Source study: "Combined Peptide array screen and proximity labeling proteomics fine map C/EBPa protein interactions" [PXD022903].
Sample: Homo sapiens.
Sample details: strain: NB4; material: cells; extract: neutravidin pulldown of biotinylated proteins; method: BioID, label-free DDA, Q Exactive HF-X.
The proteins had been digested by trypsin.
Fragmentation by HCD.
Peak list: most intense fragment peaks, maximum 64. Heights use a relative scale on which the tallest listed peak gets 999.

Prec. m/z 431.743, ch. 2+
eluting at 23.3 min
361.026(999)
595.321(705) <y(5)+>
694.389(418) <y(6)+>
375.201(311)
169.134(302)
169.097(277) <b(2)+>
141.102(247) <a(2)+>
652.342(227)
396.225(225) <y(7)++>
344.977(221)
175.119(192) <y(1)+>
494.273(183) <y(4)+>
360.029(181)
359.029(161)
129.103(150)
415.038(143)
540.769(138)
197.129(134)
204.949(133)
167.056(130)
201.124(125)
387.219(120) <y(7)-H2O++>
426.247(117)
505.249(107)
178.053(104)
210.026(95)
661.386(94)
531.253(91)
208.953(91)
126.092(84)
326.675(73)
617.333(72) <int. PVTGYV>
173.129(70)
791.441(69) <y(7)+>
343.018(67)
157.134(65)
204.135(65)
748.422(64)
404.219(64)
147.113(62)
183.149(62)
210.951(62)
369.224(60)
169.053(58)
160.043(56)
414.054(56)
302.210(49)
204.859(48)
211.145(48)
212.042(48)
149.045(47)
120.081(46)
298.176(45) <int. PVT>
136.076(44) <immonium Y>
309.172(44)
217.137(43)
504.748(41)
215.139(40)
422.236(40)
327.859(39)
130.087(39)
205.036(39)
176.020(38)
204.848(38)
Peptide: APVTGYVR, probability 99%
Modifications: none
Monoisotopic mass: 861.4709 Da
Matched intensity: 31%
Bond coverage: 5 of 7
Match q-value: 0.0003
Protein's organism: Homo sapiens
Precursor neutral mass: 861.471 Da